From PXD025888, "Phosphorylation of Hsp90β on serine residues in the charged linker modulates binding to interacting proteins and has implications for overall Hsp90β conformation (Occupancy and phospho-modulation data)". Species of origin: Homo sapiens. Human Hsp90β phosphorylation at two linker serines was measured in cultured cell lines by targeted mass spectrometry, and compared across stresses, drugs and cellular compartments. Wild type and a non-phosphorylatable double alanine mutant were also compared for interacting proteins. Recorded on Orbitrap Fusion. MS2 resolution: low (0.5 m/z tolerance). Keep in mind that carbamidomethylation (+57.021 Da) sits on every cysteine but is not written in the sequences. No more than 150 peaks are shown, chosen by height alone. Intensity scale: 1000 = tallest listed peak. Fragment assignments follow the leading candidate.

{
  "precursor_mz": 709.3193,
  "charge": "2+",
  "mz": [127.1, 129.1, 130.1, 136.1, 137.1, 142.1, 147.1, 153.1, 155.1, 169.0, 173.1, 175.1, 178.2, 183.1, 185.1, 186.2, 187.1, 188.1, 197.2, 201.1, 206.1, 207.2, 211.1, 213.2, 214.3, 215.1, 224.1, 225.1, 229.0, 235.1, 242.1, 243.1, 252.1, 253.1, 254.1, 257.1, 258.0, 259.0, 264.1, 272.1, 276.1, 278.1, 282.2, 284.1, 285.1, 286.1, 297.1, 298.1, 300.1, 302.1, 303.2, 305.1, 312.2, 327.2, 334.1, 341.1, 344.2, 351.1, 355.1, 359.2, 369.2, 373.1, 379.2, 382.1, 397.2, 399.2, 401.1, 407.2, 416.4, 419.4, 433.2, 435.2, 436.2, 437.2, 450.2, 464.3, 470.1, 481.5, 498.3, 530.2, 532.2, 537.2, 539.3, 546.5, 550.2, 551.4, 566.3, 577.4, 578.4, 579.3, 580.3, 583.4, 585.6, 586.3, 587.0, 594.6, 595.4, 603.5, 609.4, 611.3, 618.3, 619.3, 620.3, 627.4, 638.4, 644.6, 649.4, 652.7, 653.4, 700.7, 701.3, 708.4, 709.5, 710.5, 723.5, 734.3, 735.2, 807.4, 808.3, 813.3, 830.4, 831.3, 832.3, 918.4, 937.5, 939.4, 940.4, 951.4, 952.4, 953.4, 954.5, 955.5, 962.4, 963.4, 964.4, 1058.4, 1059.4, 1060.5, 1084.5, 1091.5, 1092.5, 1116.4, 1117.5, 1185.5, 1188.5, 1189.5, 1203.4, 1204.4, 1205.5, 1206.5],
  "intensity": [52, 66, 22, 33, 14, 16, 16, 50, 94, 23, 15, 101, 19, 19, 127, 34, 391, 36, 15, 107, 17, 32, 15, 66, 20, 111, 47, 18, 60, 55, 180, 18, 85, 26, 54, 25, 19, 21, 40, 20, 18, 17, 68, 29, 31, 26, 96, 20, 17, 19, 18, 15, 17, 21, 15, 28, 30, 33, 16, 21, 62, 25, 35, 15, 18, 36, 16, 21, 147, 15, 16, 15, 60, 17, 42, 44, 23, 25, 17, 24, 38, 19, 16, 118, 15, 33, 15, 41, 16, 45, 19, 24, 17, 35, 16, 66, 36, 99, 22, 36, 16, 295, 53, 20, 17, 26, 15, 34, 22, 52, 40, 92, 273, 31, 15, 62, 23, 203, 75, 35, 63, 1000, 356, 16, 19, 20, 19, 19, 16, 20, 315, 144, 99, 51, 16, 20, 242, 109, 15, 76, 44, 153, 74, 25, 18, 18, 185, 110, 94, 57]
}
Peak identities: Y immonium at 136.1 | y1 at 185.1 | a2 at 187.1 | b2 at 215.1 | y2-18 at 264.1 | y2 at 282.2 | b3-18 at 284.1 | b4-18 at 341.1 | y3-18 at 351.1 | b4 at 359.2 | y3 at 369.2 | y7(2+) at 416.4 | y9(2+) at 530.2 | y4 at 532.2 | y5 at 619.3 | y5 13C at 620.3 | y6 at 734.3 | y6 13C at 735.2 | y7-18 at 813.3 | y7 at 831.3 | y7 13C at 832.3 | y8 at 962.4 | y8 13C at 963.4 | y9 at 1059.4 | y9 13C at 1060.5 | y10 at 1116.4 | y10 13C at 1117.5 | y11-18 at 1185.5 | y11 at 1203.4 | y11 13C at 1204.4
Proposed peptide: DVSGPMPDSYSPR[+10.0083] [99%]
Modified residues: a heavy SILAC label on R13; Formula: C53[13C]6H90N12[15N]4O22S; Taxon: Homo sapiens; Precursor neutral mass: 1416.624 Da; Stretches of unproven order: D1-V2